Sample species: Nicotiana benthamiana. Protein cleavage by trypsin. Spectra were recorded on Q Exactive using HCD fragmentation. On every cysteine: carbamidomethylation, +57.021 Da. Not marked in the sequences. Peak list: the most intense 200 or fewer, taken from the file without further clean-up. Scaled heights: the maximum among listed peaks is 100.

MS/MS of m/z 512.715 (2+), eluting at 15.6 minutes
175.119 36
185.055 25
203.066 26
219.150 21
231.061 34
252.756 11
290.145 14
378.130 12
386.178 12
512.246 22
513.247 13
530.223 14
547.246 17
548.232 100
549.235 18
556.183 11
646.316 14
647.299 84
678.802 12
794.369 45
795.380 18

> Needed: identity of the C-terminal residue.
That is arginine (R).

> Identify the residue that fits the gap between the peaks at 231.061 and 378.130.
Observed difference: 147.069. Matching residue: phenylalanine (F). Residue mass: 147.068.

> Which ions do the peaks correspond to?
175.119: y1; 290.145: y2; 548.232: y4; 647.299: y5; 794.369: y6; 231.061: b2; 378.130: b3; 530.223: y4-H2O; 203.066: a2; 549.235: y4 M+1; 795.380: y6 M+1

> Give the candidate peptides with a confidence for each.
DDFVEQ(+0.98)DR
Match confidence: 0.98

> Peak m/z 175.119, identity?
At m/z 175.119 the ion is y1, which denotes the last residue (R), charge 1+.

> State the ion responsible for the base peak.
Ion y4 is the peak at m/z 548.232: the last 4 residues (EQDR), charge 1+.

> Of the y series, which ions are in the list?
y1, y2, y4, y5 and y6.